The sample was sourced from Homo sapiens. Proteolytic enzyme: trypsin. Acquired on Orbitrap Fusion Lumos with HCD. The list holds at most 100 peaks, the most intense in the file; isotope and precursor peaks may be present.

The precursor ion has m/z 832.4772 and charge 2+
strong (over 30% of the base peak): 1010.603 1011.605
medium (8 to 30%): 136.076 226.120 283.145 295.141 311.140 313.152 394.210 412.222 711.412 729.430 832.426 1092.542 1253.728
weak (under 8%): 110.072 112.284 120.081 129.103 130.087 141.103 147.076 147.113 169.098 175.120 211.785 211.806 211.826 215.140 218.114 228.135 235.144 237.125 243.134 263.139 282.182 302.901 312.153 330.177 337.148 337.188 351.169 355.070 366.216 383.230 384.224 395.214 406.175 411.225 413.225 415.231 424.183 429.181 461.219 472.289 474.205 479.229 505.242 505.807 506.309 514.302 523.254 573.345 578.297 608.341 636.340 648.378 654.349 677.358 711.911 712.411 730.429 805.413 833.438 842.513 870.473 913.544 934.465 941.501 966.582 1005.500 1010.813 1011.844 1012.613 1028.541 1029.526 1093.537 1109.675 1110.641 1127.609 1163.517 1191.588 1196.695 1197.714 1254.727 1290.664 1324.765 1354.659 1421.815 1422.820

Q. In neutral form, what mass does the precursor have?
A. Multiplying (m/z − 1.00728) by 2 gives a neutral mass of 1662.940 Da.

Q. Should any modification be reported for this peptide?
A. No, there is none to report.

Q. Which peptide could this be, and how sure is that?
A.
  IEPAGSVPALGVTPTVR (confidence 0.99)

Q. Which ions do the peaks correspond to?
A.
y1 175.120
a2 215.140
internal-PAG 226.120
b2 243.134
internal-PAL 282.182
internal-PAGS 313.152
a4 383.230
b4 411.225
internal-PAGSV 412.222
internal-PAGSV 13C 413.225
y4 472.289
y10 2+ 505.807
y10 2+ 13C 506.309
b7-H2O 636.340
b7 654.349
y15 2+ 711.412
y15 2+ 13C 711.911
y15 2+ 13C2 712.411
y7 729.430
y7 13C 730.429
y8 842.513
y9 913.544
y10 1010.603
y10 13C 1011.605
y10 13C2 1012.613
y11 1109.675
y12 1196.695
y13 1253.728
y13 13C 1254.727
y14 1324.765
y15 1421.815
y15 13C 1422.820

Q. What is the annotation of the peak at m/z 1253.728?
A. m/z 1253.728 is labelled y13, which refers to the last 13 residues (GSVPALGVTPTVR), charge 1+.

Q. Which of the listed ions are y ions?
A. y1, y4, y7, y8, y9, y10, y11, y12, y13, y14 and y15.